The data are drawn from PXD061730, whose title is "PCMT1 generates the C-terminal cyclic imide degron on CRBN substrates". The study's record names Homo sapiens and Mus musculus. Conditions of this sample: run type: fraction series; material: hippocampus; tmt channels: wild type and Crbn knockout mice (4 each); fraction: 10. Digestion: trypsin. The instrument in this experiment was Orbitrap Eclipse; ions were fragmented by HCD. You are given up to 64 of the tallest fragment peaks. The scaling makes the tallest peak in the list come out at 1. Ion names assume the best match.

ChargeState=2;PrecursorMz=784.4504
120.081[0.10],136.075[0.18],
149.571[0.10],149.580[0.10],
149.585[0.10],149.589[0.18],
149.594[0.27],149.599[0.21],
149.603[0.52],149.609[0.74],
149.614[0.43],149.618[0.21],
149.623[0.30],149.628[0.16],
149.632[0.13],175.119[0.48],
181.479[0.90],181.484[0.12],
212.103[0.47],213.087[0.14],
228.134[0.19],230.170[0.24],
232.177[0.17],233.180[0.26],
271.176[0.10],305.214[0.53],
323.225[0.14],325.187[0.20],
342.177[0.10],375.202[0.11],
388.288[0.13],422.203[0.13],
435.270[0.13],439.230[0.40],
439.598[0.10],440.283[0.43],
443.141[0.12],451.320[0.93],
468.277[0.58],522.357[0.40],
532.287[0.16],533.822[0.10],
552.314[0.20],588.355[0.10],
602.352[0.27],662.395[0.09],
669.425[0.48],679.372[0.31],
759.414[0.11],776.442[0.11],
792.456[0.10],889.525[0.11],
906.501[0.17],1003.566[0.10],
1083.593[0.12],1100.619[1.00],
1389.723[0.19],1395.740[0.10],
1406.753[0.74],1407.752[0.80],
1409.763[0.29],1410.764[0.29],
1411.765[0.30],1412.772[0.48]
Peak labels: y1 175.119, y3 435.270, y5 662.395, y6 776.442, y7 889.525, y8 1003.566, y9 1100.619, b1 468.277, b3 679.372, b4 792.456, b5 906.501, y2-17 271.176, y4-17 532.287, y6-17 759.414, y9-17 1083.593, a1 440.283, internal PNI 325.187, internal NIN 342.177, internal INF 375.202, internal PNIN 439.230, internal PNINI 552.314, imm F 120.081, imm Y 136.075, whole tag 305.214
Best candidate: (+304.21)-YPNININFLR (prob. 99%)
Calculated monoisotopic mass: 1566.8843 Da
Error: +1.2 ppm
Backbone bonds with an ion: 7 of 9
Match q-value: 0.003
Species: Mus musculus
Residues the ladder does not order: I6-N7, F8-L9